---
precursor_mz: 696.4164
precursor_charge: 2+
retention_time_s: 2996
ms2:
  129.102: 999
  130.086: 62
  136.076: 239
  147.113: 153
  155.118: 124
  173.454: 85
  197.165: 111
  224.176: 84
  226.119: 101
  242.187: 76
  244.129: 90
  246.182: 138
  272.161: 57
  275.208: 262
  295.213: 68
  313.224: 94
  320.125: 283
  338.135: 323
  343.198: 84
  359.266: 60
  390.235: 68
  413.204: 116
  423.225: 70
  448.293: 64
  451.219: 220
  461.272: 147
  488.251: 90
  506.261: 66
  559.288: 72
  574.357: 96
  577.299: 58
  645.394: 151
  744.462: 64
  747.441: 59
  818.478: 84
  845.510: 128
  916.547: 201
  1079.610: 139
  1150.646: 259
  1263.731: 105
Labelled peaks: 129.102 = y1-H2O | 130.086 = y1-NH3 | 136.076 = Imm-Y | 147.113 = y1 | 224.176 = b2-H2O | 242.187 = b2 | 244.129 = internal DK | 272.161 = internal ATV | 275.208 = y2 | 295.213 = b3-H2O | 313.224 = b3 | 343.198 = internal ATVA | 390.235 = y3 | 461.272 = y4 | 574.357 = y5 | 645.394 = y6 | 744.462 = y7 | 747.441 = b7 | 818.478 = b8 | 845.510 = y8 | 916.547 = y9 | 1079.610 = y10 | 1150.646 = y11 | 1263.731 = y12
Hits:
#1 KLAYATVAIADKK - confident
Modified residues: none
Formula: C64H110N16O18
Matched intensity: 66%
Bond coverage: 12 of 12
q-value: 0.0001
Species: Fusobacterium nucleatum
Stretches of unproven order: none

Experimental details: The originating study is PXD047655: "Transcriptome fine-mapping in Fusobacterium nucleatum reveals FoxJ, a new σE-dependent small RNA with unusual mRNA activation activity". Sample source (organism): Fusobacterium nucleatum subsp. nucleatum ATCC 23726. Protein digestion was performed with trypsin. How were the spectra acquired? On Orbitrap Fusion, using HCD.